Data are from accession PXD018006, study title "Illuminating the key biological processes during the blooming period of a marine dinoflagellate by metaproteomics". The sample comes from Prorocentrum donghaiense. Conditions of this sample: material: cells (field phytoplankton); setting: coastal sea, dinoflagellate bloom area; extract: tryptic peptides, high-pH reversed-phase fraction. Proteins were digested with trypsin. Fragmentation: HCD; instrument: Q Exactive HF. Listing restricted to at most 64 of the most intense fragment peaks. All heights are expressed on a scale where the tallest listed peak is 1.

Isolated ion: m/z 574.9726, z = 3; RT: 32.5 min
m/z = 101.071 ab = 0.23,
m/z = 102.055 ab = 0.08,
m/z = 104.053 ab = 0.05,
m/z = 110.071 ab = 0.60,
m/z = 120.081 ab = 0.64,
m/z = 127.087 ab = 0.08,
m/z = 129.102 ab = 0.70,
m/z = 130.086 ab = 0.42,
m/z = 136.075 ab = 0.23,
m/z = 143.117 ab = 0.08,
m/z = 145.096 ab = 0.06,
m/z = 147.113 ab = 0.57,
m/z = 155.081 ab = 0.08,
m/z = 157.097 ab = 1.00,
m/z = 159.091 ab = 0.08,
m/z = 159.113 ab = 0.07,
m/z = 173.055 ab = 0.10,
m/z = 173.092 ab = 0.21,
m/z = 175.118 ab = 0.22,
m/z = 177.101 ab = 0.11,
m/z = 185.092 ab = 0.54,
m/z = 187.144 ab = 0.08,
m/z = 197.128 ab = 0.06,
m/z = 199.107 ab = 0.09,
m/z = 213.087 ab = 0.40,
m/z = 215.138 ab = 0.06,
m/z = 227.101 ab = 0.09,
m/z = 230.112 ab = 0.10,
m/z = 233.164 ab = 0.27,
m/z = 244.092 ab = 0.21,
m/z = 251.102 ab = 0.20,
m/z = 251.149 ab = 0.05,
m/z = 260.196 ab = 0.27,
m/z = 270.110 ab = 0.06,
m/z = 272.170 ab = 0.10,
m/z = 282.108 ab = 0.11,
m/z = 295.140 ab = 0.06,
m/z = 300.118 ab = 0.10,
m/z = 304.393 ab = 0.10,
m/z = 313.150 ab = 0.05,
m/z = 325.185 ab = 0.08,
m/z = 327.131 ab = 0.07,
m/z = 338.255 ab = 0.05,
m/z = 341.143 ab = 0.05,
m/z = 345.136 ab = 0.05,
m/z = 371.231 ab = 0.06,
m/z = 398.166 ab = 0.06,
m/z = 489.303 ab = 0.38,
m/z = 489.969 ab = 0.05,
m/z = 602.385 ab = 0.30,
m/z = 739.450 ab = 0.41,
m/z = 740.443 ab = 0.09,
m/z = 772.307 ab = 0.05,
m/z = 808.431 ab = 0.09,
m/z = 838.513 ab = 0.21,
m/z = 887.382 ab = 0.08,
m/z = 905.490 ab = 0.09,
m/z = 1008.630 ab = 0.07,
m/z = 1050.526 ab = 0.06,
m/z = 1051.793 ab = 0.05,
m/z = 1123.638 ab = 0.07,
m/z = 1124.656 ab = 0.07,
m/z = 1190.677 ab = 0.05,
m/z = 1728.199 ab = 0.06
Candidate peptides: {"SPDGATADGLVHITQIK": "high"}
PTMs: none; Calculated mass: 1721.8948 Da; Mass error: +0.7 ppm; Explained intensity: 68%
Fragment ions: 157.097 = a2+, 129.102 = y1-H2O+, 110.071 = imm H, 147.113 = y1+, 185.092 = b2+, 130.086 = y1-NH3+, 739.450 = y6+, 213.087 = internal PD, 489.303 = y4+, 602.385 = y5+, 260.196 = y2+, 101.071 = imm Q, 244.092 = internal DGA, 838.513 = y7+, 173.092 = internal AT, 282.108 = b3-H2O+, 300.118 = b3+, 173.055 = internal DG, 230.112 = internal TQ, 155.081 = internal AT-H2O, 187.144 = internal IT-CO, 1008.630 = y9+, 1123.638 = y10+, 270.110 = internal PDG, 197.128 = internal IT-H2O, 371.231 = y3-NH3+, 215.138 = internal IT, 145.096 = internal AT-CO, 251.149 = internal HI, 772.307 = b9+, 341.143 = internal PDGA